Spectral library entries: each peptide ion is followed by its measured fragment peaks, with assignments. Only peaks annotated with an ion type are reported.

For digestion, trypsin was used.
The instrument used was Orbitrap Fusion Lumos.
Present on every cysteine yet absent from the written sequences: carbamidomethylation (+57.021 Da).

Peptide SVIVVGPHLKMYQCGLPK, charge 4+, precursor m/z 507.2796
159.113 [999] a2
171.150 [62] int. VV-CO
185.165 [460] int. VI-CO
187.108 [213] b2
199.145 [25] int. VV
213.160 [251] int. VI
226.156 [58] y2-H2O
235.120 [20] int. PH
244.166 [331] y2
292.141 [23] int. GPH
300.193 [32] b3
391.210 [23] int. VGPH
405.225 [37] int. GPHL
414.272 [26] y4
476.300 [18] int. PHLK
491.258 [52] y12^3
491.592 [60] y12^3 iso1
510.265 [123] y13^3
543.288 [176] y14^3
574.303 [44] y5
576.311 [112] y15^3
614.005 [41] y16^3
614.340 [82] y16^3 iso1
619.327 [15] y10^2
685.336 [17] y6-NH3
687.856 [42] y11^2
688.358 [51] y11^2 iso1
702.362 [35] y6
736.383 [106] y12^2
764.894 [365] y13^2
805.918 [22] y14-NH3^2
814.428 [748] y14^2
814.929 [902] y14^2 iso1
863.962 [175] y15^2
864.464 [237] y15^2 iso1
865.424 [46] y7
996.467 [72] y8
1124.561 [55] y9
1237.647 [31] y10
P(correct): 99%

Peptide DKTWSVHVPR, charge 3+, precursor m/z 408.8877
158.093 [65] y1-NH3
159.092 [164] immonium W
175.119 [418] y1
209.140 [119] int. VH-CO
226.119 [304] b2-H2O
227.103 [55] b2-NH3
237.135 [195] int. VH
244.130 [106] b2
254.654 [725] y4^2
255.145 [156] y2-NH3
260.140 [362] int. TW-CO
272.172 [898] y2
274.120 [62] int. WS
288.135 [237] int. TW
304.188 [96] y5^2
324.167 [108] int. SVH
338.699 [46] y6-H2O^2
345.177 [66] b3
347.704 [164] y6^2
357.156 [82] int. TWS-H2O
371.241 [714] y3
375.167 [90] int. TWS
402.886 [50] p-H2O^3
423.236 [84] int. SVHV
427.713 [62] b7^2
432.230 [164] y7-NH3^2
440.744 [127] y7^2
482.263 [48] y8-H2O^2
491.269 [195] y8^2
508.300 [750] y4
607.369 [267] y5
694.401 [999] y6
699.346 [42] b6-H2O
717.359 [47] b6
880.478 [94] y7
P(correct): 98%

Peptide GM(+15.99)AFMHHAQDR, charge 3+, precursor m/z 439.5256
120.081 [138] immonium F
141.066 [360] b2-CH4SO
175.119 [341] y1
191.118 [187] int. AF-CO
205.064 [273] b2
212.103 [63] b3-CH4SO
219.113 [100] int. AF
269.107 [100] int. MH
275.125 [83] int. HH
313.655 [425] y5^2
382.184 [386] y6^2
416.176 [56] int. FMH
418.206 [151] y3
447.705 [168] y7^2
487.213 [93] int. AFMH
489.243 [820] y4
521.238 [205] y8^2
556.758 [298] y9^2
626.302 [999] y5
627.269 [69] b6-CH4SO
763.361 [211] y6
894.399 [74] y7
P(correct): 99%